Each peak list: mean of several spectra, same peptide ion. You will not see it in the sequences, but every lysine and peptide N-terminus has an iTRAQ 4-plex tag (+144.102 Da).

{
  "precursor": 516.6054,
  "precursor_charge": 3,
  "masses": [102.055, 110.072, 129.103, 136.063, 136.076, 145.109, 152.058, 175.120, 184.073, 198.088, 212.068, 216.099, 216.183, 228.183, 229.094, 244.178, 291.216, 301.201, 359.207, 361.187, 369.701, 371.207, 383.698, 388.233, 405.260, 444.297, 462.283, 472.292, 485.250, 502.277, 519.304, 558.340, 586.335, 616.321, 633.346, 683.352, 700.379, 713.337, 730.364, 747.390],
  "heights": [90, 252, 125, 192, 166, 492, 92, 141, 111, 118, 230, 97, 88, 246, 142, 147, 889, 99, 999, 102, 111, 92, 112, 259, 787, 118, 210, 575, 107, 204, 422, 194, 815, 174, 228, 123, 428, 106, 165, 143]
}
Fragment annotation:
  291.216 y(1) +K
  405.260 y(2) +N
  519.304 y(3) +N
  633.346 y(4) +N
  747.390 y(5) +N
  244.178 b(1) +V
  359.207 b(2) +D
  472.292 b(3) +L
  586.335 b(4) +N
  700.379 b(5) +N
  388.233 y(2)-17
  502.277 y(3)-17
  616.321 y(4)-17
  730.364 y(5)-17
  683.352 b(5)-17
  216.183 a(1)
  444.297 a(3)
  558.340 a(4)
  198.088 int(NT-18)
  216.099 int(NT)
  229.094 int(NN)
  145.109 intact tag
Peptide call: VDLNNTNNNNK
P(correct): 0.99
Modified residues: only the fixed ones; Elemental formula: C57[13C]6H106N20[15N]2O23; Matched intensity: 75%; Backbone bonds with an ion: 10 of 10; Residues the ladder does not order: none

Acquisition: Species of origin: Plasmodium falciparum. Dissociation method: HCD.